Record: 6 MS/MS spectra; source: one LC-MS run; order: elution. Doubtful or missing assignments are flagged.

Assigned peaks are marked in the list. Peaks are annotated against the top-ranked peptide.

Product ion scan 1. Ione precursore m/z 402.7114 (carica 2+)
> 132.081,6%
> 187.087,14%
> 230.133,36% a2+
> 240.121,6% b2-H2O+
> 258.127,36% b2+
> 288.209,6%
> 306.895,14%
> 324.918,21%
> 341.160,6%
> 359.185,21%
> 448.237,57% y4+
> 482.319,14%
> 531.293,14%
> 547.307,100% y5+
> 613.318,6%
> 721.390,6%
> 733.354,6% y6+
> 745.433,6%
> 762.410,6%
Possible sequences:
* AWVLCGR [strong, 95%]
Error: -3.7 ppm

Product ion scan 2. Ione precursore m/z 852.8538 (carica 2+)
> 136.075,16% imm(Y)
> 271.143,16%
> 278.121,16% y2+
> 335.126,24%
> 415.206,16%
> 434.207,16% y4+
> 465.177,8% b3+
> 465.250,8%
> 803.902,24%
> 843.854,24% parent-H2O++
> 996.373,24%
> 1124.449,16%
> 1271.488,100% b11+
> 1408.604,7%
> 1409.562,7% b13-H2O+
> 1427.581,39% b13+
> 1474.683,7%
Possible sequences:
* WYDCASQEKGCGVCR [weak, 60%]

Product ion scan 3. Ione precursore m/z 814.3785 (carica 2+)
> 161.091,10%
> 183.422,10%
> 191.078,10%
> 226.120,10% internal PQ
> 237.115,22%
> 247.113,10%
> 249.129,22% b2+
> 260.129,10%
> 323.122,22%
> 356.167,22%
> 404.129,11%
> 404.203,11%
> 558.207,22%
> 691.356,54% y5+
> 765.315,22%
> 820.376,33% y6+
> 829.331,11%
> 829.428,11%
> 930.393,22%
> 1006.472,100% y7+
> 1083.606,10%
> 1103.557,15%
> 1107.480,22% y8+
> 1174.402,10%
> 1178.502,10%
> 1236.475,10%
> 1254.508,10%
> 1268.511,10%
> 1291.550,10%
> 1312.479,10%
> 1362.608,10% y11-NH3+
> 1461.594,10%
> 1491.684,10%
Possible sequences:
* FTSNATWEPQQYR [strong, 90%]
Error: -0.1 ppm

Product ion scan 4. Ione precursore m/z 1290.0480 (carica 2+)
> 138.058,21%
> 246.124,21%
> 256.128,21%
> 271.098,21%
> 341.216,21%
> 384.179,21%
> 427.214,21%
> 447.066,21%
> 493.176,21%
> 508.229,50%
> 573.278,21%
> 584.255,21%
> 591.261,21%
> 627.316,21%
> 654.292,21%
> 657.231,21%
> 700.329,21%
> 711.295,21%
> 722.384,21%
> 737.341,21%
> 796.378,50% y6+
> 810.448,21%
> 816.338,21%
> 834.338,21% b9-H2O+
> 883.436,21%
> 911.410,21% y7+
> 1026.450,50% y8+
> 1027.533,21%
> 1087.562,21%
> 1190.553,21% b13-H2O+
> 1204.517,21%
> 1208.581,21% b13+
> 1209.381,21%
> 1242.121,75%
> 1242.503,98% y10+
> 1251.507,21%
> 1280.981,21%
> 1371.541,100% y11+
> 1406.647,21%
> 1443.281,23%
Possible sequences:
* YGSGSGQQSVTGVEESDDANSYWR [weak, 60%]

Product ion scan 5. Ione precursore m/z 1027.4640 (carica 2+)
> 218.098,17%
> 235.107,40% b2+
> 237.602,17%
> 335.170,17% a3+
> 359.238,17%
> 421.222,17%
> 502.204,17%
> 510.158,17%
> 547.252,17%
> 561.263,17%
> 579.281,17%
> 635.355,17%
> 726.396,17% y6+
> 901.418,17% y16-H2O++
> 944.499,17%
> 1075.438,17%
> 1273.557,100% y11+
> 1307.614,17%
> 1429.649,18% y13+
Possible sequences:
* YAQDFGVVEESCFPYTAK [weak, 60%]

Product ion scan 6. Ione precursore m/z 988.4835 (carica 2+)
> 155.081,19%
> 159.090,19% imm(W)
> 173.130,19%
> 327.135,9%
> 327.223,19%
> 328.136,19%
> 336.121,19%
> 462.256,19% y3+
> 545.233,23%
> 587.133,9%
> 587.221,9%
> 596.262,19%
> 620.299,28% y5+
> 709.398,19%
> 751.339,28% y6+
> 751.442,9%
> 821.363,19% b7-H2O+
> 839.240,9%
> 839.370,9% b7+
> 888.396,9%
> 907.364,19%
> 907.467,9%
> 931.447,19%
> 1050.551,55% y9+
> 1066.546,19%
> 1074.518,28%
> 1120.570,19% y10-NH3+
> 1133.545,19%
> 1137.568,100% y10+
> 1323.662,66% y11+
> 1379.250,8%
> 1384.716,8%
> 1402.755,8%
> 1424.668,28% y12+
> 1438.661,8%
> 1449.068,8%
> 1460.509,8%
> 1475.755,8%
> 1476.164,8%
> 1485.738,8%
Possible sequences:
* LYTSSTWSSLVMASTWR [strong, 90%]
Error: +0.8 ppm

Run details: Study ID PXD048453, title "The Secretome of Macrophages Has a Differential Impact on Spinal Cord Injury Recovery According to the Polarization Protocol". In terms of species, the sample is from Mus musculus. The study tests whether the secretome (soluble factors and extracellular vesicles) of spleen-derived mouse macrophages polarized with different stimuli supports neuronal growth and recovery after spinal cord injury. Proteomics compares the secreted proteins of macrophages polarized with IFN-γ+LPS, IL-4+IL-13 or IL-10+TGF-β1. Conditioned medium concentrated on 5 kDa filters, TCA precipitated, short SDS-PAGE (GeLC), in-gel trypsin digestion; nanoLC C18 with DMSO/formic acid mobile phases on TripleTOF 6600, positive ESI, DDA and SWATH acquisition. The sample: strain: C57BL/6; material: secretome (conditioned medium) of spleen-derived macrophages; medium: RPMI with 1% penicillin-streptomycin (serum-free, 12 h conditioning). Digestion was done with trypsin. The spectra were recorded on TripleTOF 6600.